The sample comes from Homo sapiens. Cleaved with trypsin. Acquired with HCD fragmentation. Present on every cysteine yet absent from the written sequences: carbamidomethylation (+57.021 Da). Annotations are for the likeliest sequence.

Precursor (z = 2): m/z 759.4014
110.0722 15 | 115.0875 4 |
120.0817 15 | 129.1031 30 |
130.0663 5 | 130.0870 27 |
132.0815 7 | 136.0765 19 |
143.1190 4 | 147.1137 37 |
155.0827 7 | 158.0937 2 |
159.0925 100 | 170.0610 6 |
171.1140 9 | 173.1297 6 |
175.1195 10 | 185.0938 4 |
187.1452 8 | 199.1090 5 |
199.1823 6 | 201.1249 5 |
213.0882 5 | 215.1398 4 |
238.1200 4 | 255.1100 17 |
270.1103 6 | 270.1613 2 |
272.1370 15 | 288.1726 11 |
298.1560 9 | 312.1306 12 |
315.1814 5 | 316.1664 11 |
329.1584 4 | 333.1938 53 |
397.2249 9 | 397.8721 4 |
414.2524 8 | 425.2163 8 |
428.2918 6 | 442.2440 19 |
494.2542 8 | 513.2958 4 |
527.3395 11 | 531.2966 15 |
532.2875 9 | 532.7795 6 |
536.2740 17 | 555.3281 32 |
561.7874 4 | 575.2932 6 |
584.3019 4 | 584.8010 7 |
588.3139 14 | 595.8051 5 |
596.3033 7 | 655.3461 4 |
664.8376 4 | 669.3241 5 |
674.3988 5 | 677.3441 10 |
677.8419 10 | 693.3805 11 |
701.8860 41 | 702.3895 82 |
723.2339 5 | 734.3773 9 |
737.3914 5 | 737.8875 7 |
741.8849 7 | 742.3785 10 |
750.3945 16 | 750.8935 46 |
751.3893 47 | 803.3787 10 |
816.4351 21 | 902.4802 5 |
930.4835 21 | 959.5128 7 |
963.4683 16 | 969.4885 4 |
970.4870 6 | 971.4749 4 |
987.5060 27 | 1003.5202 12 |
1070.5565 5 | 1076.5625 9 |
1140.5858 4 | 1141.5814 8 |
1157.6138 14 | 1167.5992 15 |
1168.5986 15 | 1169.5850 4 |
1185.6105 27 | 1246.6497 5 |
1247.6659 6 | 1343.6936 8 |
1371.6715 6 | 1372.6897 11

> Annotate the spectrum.
147.1137: y1, 333.1938: y2, 531.2966: y4, 588.3139: y5, 963.4683: y8, 1076.5625: y9, 1246.6497: y11, 701.8860: y12^2, 272.1370: b2, 329.1584: b3, 442.2440: b4, 555.3281: b5, 702.3895: b6, 816.4351: b7, 930.4835: b8, 987.5060: b9, 494.2542: b9^2, 1185.6105: b11, 1371.6715: b12, 129.1031: y1-18, 130.0870: y1-17, 315.1814: y2-18, 316.1664: y2-17, 693.3805: y12-17^2, 255.1100: b2-17, 312.1306: b3-17, 425.2163: b4-17, 969.4885: b9-18, 970.4870: b9-17, 1167.5992: b11-18, 1168.5986: b11-17, 584.3019: b11-18^2, 584.8010: b11-17^2, 677.3441: b12-18^2, 677.8419: b12-17^2, 674.3988: a6, 959.5128: a9, 1157.6138: a11, 1343.6936: a12, 750.3945: p-18^2, 750.8935: p-17^2, 143.1190: internal-GI-28, 155.0827: internal-GP, 171.1140: internal-GI, 199.1090: internal-PT, 120.0817: F immonium, 159.0925: W immonium, 751.3893: p-17^2+i

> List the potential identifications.
DRGIIFNNGPTWK
Confidence: near certain, 99%

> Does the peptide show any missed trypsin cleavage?
The missed-cleavage count is 1, with no cut after R2.

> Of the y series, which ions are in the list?
y1, y2, y4, y5, y8, y9, y11 and y12.

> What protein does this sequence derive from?
Cytochrome P450 2E1 (CYP2E1, P05181), residues 111 to 123.

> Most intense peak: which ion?
m/z 159.0925 is identified as W immonium, representing the immonium ion of tryptophan.